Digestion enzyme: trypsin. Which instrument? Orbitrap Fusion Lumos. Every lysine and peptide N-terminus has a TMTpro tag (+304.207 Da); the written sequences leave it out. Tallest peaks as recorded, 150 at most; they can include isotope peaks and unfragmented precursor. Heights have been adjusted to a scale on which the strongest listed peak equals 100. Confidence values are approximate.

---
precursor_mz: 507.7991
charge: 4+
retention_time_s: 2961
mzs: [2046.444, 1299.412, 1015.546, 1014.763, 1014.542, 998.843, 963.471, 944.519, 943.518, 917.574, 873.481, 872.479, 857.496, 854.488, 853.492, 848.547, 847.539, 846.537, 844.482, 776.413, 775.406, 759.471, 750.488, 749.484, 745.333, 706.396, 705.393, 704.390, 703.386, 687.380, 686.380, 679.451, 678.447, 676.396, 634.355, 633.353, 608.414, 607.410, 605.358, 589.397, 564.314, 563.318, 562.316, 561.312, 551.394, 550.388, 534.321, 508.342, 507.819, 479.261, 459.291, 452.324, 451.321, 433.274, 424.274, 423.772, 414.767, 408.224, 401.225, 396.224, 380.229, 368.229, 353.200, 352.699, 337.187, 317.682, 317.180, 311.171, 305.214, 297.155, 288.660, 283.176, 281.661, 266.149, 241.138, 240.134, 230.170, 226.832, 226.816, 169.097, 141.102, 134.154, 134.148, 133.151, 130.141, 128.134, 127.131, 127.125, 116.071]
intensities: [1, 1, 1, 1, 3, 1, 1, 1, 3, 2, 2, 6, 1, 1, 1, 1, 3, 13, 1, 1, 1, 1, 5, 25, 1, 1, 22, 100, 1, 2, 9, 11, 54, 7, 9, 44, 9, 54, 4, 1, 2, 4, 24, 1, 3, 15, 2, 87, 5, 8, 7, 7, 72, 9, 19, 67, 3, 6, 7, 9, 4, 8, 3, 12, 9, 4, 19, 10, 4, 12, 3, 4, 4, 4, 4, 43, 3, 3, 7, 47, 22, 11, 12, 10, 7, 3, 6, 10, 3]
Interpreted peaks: 451.321 is y1 +K, 550.388 is y2 +V, 607.410 is y3 +G, 678.447 is y4 +A, 749.484 is y5 +A, 846.537 is y6 +P, 423.772 is y6(2+), 917.574 is y7 +A, 459.291 is y7(2+), 433.274 is b1 +Q, 562.316 is b2 +E, 633.353 is b3 +A, 704.390 is b4 +A, 872.479 is b6 +PA, 943.518 is b7 +A, 589.397 is y3-H2O, 686.380 is b4-H2O, 534.321 is a2, 605.358 is a3, 676.396 is a4, 844.482 is a6, 141.102 is internal-AP-CO, 169.097 is internal-AP, 240.134 is internal-AAP, 266.149 is internal-PAP, 297.155 is internal-PAAG, 311.171 is internal-AAPA, 337.187 is internal-APAP, 396.224 is internal-PAAGV, 408.224 is internal-PAAAP, 479.261 is internal-PAAAPA, 305.214 is cleaved tag, 127.125 is reporter ion, 127.131 is reporter ion, 128.134 is reporter ion, 130.141 is reporter ion, 133.151 is reporter ion, 134.148 is reporter ion, 134.154 is reporter ion, 241.138 is internal-AAP iso1, 424.274 is y6(2+) iso1, 452.324 is y1 iso1, 551.394 is y2 iso1, 563.318 is b2 iso1, 608.414 is y3 iso1, 634.355 is b3 iso1, 679.451 is y4 iso1, 687.380 is b4-H2O iso1, 705.393 is b4 iso1, 706.396 is b4 iso2, 750.488 is y5 iso1, 847.539 is y6 iso1, 848.547 is y6 iso2, 873.481 is b6 iso1, 944.519 is b7 iso1
Assignment: QEAAPAAAPAPAAGVK
Chance of being right: 99%
PTMs: only the fixed ones
Chemical formula: C78[13C]14H152N20[15N]4O26
Mass error: +0.6 ppm
Matched intensity: 82%
Bond coverage: 13 of 15
Observed mass: 2027.167 Da